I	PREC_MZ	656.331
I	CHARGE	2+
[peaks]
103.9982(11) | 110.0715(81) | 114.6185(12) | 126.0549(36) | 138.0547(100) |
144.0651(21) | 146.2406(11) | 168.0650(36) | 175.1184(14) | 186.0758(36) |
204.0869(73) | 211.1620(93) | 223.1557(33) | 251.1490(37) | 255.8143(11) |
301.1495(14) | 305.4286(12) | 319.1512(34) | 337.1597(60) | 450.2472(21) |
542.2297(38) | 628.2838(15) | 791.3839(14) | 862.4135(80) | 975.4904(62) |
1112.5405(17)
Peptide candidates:
  AQHLATSHYQR 0.99
Elemental formula: C56H86N20O17
Calculated mass: 1310.6480 Da
Explained intensity: 39%
Cleavages seen: 5 of 10
Measured neutral mass: 1310.647 Da
Fragment assignments:
H immonium: 110.07
y1: 175.12
b3-H2O: 319.15
b3: 337.16
b4: 450.25
y6: 791.38
y7: 862.41
y8: 975.49
y9: 1112.54

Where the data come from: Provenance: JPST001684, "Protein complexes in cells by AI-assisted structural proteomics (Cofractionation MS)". The specimen is from Bacillus subtilis subsp. subtilis str. 168. Sample details: strain: 168. enzyme=trypsin. The instrument was Q Exactive.